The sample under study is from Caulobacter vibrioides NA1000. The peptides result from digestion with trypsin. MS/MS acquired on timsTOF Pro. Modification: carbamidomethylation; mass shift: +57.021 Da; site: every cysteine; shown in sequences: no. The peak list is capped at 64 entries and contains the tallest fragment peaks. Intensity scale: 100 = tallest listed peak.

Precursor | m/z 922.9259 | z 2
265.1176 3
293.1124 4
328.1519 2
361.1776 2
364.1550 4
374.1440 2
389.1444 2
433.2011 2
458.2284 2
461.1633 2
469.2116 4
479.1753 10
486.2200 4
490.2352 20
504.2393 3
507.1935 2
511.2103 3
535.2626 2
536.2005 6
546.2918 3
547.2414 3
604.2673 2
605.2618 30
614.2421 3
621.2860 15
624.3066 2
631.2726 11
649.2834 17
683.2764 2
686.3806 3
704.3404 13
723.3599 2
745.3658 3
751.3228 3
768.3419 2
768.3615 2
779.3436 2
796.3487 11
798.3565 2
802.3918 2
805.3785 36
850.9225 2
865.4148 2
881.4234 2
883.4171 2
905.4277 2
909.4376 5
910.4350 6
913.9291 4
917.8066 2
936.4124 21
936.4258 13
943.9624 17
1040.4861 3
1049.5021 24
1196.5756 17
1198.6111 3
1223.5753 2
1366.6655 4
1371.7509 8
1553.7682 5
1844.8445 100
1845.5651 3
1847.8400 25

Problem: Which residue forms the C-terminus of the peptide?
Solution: It is arginine (R).

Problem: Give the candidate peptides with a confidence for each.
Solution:
* YEADGLFLMTVDSNNR (high)

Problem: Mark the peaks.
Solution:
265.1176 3 a2
293.1124 4 b2
328.1519 2 none
361.1776 2 none
364.1550 4 b3
374.1440 2 none
389.1444 2 none
433.2011 2 none
458.2284 2 none
461.1633 2 b4-H2O
469.2116 4 none
479.1753 10 b4
486.2200 4 none
490.2352 20 y4
504.2393 3 none
507.1935 2 none
511.2103 3 none
535.2626 2 none
536.2005 6 b5
546.2918 3 none
547.2414 3 none
604.2673 2 none
605.2618 30 y5
614.2421 3 none
621.2860 15 a6
624.3066 2 none
631.2726 11 b6-H2O
649.2834 17 b6
683.2764 2 none
686.3806 3 none
704.3404 13 y6
723.3599 2 none
745.3658 3 none
751.3228 3 none
768.3419 2 none
768.3615 2 y14-NH3 2+
779.3436 2 none
796.3487 11 b7
798.3565 2 none
802.3918 2 none
805.3785 36 y7
850.9225 2 none
865.4148 2 none
881.4234 2 none
883.4171 2 none
905.4277 2 none
909.4376 5 b8
910.4350 6 b8 isotope
913.9291 4 prec-H2O 2+
917.8066 2 none
936.4124 21 none
936.4258 13 y8
943.9624 17 none
1040.4861 3 b9
1049.5021 24 y9
1196.5756 17 y10
1198.6111 3 none
1223.5753 2 none
1366.6655 4 y12
1371.7509 8 none
1553.7682 5 none
1844.8445 100 prec
1845.5651 3 none
1847.8400 25 none

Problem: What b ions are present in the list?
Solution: b2, b3, b4, b5, b6, b7, b8 and b9.